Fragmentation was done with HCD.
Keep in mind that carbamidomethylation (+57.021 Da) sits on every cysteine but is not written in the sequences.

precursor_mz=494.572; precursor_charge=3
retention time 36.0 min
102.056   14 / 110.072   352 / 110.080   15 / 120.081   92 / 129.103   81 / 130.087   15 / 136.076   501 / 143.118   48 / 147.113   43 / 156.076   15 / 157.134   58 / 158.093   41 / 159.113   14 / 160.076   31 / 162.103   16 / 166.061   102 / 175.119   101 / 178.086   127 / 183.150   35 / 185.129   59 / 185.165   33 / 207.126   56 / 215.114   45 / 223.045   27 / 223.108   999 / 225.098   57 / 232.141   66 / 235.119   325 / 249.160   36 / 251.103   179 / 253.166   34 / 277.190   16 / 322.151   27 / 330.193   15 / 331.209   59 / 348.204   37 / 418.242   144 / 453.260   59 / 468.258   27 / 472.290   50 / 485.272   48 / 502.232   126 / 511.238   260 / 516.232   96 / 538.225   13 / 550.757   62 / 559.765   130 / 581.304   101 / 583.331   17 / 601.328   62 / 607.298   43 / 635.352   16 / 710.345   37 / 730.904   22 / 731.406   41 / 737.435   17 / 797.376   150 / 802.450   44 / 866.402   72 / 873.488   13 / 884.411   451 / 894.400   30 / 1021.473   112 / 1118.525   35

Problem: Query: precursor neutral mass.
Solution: 1480.694 Da, the result of (m/z minus 1.00728) times 3.

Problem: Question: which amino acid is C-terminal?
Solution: R (arginine).

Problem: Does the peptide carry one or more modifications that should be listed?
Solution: No reportable modification.

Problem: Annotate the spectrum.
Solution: 102.056 is imm E, 110.072 is imm H, 136.076 is imm Y, 158.093 is y1-NH3+, 175.119 is y1+, 207.126 is internal PH-CO, 215.114 is y2-NH3+, 223.108 is a2+, 225.098 is internal HS, 232.141 is y2+, 235.119 is internal PH, 251.103 is b2+, 322.151 is internal PHS, 331.209 is y3+, 348.204 is internal LPH, 418.242 is y4+, 502.232 is y9-H2O++, 511.238 is y9++, 538.225 is internal PHSSE, 550.757 is y10-H2O++, 559.765 is y10++, 581.304 is y5+, 607.298 is y11-H2O++, 710.345 is y6+, 797.376 is y7+, 866.402 is y8-H2O+, 884.411 is y8+, 1021.473 is y9+, 1118.525 is y10+

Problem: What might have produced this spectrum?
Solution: SYLPHSSEYSVGR
Assignment confidence: firm, 99%

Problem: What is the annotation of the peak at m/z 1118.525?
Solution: The m/z 1118.525 peak is y10+, meaning the last 10 residues (PHSSEYSVGR), charge 1+.

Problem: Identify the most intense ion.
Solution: m/z 223.108 is identified as a2+, representing the first 2 residues (SY), charge 1+, minus CO.

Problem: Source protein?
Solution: Glycerol-3-phosphate acyltransferase 1, mitochondrial (GPAM, Q9HCL2), residues 14 to 26.